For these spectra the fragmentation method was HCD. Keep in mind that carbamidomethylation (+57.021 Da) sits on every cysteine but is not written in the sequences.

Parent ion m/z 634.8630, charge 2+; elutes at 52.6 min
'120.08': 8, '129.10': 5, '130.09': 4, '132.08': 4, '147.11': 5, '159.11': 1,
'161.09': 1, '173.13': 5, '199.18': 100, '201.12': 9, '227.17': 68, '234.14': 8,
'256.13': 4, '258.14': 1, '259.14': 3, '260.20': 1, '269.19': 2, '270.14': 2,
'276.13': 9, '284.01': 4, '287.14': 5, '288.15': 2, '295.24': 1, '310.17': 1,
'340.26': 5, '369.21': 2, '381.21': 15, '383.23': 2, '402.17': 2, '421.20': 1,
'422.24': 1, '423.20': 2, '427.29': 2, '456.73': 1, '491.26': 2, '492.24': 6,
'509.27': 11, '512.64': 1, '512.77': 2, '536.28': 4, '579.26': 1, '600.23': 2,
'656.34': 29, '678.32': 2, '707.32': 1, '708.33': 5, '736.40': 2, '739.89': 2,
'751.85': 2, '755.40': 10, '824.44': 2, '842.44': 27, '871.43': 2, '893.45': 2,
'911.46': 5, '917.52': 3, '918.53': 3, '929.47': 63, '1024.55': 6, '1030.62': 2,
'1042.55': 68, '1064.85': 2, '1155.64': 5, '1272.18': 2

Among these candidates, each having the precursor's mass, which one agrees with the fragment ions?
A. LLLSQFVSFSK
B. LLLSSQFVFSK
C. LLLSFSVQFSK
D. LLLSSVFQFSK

D (LLLSSVFQFSK).

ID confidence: 0.99
Fragment assignments: y1 147.11 | y2 234.14 | y3 381.21 | y4 509.27 | y5 656.34 | y6 755.40 | y7 842.44 | y8 929.47 | y9 1042.55 | y10 1155.64 | b2 227.17 | b3 340.26 | b4 427.29 | y1-H2O 129.10 | y1-NH3 130.09 | y4-H2O 491.26 | y4-NH3 492.24 | y8-H2O 911.46 | y9-H2O 1024.55 | y9-H2O^2 512.77 | a2 199.18 | internal LS-CO 173.13 | internal LS 201.12 | internal LSS-H2O 270.14 | internal FQ 276.13 | internal LSS 288.15 | internal SSVF 421.20 | internal FQF 423.20 | imm F 120.08